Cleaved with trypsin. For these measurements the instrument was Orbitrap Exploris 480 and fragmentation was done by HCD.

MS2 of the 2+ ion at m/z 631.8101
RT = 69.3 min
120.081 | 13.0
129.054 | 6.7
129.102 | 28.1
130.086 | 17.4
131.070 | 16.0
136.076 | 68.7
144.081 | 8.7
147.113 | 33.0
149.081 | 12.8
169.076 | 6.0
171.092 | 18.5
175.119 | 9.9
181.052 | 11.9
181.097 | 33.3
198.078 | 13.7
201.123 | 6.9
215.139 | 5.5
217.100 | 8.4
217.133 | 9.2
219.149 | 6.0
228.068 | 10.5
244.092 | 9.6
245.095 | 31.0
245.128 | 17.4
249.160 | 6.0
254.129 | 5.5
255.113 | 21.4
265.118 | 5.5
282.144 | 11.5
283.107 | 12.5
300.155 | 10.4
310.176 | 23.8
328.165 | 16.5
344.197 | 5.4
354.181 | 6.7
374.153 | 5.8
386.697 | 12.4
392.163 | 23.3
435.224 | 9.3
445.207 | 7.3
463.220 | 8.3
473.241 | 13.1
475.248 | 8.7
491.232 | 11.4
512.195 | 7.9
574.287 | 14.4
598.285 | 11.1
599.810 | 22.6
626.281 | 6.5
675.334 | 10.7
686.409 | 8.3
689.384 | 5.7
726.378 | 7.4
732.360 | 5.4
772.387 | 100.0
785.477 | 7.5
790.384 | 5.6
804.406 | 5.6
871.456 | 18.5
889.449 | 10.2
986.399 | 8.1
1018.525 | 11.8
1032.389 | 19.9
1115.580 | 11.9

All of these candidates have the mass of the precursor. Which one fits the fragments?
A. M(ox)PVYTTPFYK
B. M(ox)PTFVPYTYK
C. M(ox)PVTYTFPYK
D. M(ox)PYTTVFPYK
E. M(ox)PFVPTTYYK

E fits best. Matches among the b and y ions: 5 for A, 6 for B, 6 for C, 5 for D and 14 for E.

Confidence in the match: near certain
Matched peaks: 120.081: imm(F), 129.102: y1-H2O, 130.086: y1-NH3, 136.076: imm(Y), 147.113: y1, 181.097: b2-CH4SO, 217.100: a2, 217.133: int(PF-CO), 245.095: b2, 245.128: int(PF), 265.118: int(TY), 282.144: int(PTT-H2O), 300.155: int(PTT), 310.176: y2, 328.165: b3-CH4SO, 344.197: int(PFV), 374.153: b3-H2O, 386.697: y6++, 392.163: b3, 463.220: int(PTTY), 473.241: y3, 491.232: b4, 574.287: y4, 599.810: p-CH4SO++, 626.281: int(PTTYY), 675.334: y5, 726.378: b7-CH4SO, 772.387: y6, 790.384: b7, 871.456: y7, 889.449: b8-CH4SO, 1018.525: y8, 1115.580: y9